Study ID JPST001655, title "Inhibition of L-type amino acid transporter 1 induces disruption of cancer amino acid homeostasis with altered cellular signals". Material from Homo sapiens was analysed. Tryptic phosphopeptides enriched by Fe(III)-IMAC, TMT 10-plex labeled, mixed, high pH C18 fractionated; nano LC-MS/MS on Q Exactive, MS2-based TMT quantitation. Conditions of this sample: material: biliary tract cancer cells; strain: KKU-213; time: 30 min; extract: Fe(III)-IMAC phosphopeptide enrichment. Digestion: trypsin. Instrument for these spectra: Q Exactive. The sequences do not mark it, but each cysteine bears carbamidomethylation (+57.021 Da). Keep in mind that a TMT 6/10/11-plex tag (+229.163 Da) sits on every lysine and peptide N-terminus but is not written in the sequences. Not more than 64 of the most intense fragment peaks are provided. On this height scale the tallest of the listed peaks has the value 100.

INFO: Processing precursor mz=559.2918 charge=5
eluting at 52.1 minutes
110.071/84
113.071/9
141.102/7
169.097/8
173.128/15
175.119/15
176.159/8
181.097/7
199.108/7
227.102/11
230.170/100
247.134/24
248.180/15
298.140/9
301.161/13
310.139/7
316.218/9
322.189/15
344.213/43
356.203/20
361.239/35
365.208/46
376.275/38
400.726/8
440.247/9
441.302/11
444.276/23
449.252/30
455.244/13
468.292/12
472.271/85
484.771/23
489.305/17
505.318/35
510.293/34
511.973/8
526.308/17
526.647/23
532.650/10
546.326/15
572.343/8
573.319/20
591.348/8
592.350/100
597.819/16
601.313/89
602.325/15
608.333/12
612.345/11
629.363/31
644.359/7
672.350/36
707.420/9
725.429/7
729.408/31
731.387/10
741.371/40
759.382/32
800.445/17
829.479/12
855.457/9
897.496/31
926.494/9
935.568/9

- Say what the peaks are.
  y1 376.275
y2 505.318
y3 592.350
y4 729.408
y4^2+ 365.208
y5 800.445
y5^2+ 400.726
y6 897.496
y6^2+ 449.252
y7^2+ 484.771
y9^2+ 597.819
b1 344.213
b2 472.271
b3 601.313
b4 672.350
b5 759.382
y4-H2O^2+ 356.203
y6-H2O^2+ 440.247
b2-NH3 455.244
b5-H2O 741.371
a1 316.218
a2 444.276
a3 573.319
a4 644.359
a5 731.387
AP-CO internal 141.102
AP internal 169.097
PE-CO internal 199.108
PE internal 227.102
PEA internal 298.140
MK internal 489.305
GMK internal 546.326
Imm-H 110.071
intact tag 230.170

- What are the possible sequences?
  NQEASLGMKT[Phospho]PEAPAHSEK
Probability correct: 0.90
Competing matches: NQEAS[Phospho]LGMKTPEAPAHSEK [0.05]
Localization is not certain.

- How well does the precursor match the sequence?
  The mass error is +1.5 ppm, as the calculated m/z is 559.2910.

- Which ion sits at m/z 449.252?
  Ion: y6^2+. m/z: 449.252. Corresponds to the last 6 residues (PAHSEK), charge 2+.